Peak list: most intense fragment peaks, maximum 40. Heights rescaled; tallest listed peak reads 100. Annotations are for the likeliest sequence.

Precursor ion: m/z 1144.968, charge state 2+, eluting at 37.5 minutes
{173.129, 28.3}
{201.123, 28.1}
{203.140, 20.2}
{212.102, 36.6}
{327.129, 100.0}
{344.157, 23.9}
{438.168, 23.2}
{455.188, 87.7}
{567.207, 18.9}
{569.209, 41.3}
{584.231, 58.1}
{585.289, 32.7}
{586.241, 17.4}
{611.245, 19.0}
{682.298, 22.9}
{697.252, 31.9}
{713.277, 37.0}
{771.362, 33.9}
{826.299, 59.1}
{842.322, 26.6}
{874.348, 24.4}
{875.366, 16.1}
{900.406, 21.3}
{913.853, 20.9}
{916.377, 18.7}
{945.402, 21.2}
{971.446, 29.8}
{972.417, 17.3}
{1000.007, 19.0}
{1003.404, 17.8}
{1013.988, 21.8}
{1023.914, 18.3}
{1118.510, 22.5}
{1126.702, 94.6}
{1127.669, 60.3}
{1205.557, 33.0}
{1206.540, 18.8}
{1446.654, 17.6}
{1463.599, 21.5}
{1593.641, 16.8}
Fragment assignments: y(2)+ 203.140, int PND 327.129, int PNDQ 455.188, b(5)+ 569.209, int PNDQE 584.231, b(6)+ 697.252, int PNDQEE 713.277, y(8)+ 771.362, b(7)+ 826.299, y(9)+ 900.406, y(10)+ 971.446, y(19)++ 1023.914, y(11)+ 1118.510, y(12)+ 1205.557, y(14)+ 1463.599
Best match: (pyro)-QMPNDQEEESFAEGHSEASLA
Confidence: 0.99
Modifications: cyclisation to pyroglutamate on the N-terminus
Theoretical neutral mass: 2287.9175 Da
Bonds covered: 10 of 20
From protein: Caveolae-associated protein 2 (CAVIN2, O95810)
Residues: 323-343
Organism: Homo sapiens
Observed mass: 2287.921 Da
Order not fixed by the main ion series: Q1-M2, P3-D5, G14-S19, L20-A21

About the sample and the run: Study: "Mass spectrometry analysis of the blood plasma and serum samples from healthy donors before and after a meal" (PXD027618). Biological source: Homo sapiens. Measurement was carried out with no protease digestion. MS instrument: Q Exactive HF.